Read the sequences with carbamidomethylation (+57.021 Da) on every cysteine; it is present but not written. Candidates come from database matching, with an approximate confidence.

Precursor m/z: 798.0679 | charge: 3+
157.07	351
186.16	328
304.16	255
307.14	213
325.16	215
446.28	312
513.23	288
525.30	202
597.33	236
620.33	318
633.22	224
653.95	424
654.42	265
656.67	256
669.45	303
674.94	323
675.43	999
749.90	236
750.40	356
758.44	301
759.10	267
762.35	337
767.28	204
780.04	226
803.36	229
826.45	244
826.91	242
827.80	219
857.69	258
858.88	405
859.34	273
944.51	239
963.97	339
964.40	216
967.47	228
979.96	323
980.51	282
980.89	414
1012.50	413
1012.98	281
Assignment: ANPSPPIGPALGQHGVNIM[Oxidation]AFCK
ID confidence: fairly high
Formula: C105H166N30O30S2
Bonds covered: 7 of 22
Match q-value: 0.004
From protein: Large ribosomal subunit protein uL11 (rplK, Q119S6)
Protein positions: 18-40
Residues the ladder does not order: A1-N2, P3-S4, P6-I7, G8-H14, G15-M19, A20-F21, C22-K23
What each peak is:
186.16 → b2
307.14 → y2
525.30 → y4
669.45 → b14(2+)
675.43 → y19(3+)
767.28 → y6-H2O
803.36 → a9
858.88 → y16(2+)
963.97 → y18(2+)
980.51 → y8-H2O
1012.50 → y19(2+)

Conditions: Species sampled: Trichodesmium erythraeum IMS101. Conditions of this sample: strain: IMS101. Proteolytic enzyme: trypsin. Source instrument: Orbitrap Fusion. Fragment masses are of low resolution, good to about 0.5 m/z.